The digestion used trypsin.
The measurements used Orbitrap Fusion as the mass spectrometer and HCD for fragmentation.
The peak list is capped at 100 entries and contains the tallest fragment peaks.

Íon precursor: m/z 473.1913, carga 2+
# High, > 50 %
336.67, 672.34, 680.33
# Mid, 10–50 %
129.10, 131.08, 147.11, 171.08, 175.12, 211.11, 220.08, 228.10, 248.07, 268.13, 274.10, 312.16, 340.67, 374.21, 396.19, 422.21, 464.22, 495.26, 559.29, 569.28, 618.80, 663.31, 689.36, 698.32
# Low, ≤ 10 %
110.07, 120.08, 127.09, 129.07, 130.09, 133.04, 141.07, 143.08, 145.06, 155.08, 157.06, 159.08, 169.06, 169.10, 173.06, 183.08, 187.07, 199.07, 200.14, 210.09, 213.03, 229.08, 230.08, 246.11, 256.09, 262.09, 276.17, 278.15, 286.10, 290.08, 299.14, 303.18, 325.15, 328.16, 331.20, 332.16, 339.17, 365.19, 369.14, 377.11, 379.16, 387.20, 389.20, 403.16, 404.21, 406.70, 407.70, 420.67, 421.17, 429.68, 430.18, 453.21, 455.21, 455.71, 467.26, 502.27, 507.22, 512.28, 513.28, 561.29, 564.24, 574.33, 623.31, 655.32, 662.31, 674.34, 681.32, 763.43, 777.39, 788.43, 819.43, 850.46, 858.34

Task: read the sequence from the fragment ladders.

Precursor record: m/z 473.1913 | charge 2+ | neutral mass 944.368 Da.

y ions: C-terminus first, starting mass water plus a proton (19.018):
y1 147.11: +128.09 = K
y2 278.15: +131.04 = M
y3 365.19: +87.04 = S
y4 422.21: +57.02 = G
y5 569.28: +147.07 = F
y6 698.32: +129.04 = E
y7 858.34: +160.02 = C(+57.02)
Difference between MH+ and the last y ion: 87.04 = S

Take a proton (1.007) as the start and read the b series from the N-terminus:
b2 248.07: +247.06 = a mass that would fit C(+57.02) + S
b3 377.11: +129.04 = E

Peptide match SC(cam)EFGSMK; calc. mass 944.373 Da.

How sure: 0.99
Interpreted peaks: immonium F = 120.08, y1-H2O = 129.10, y1-NH3 = 130.09, immonium C(cam) = 133.04, y1 = 147.11, a2 = 220.08, b2 = 248.07, y2 = 278.15, y3 = 365.19, b3 = 377.11, y7-H2O^2 = 420.67, y4 = 422.21, y7^2 = 429.68, y5 = 569.28, y6 = 698.32, y7 = 858.34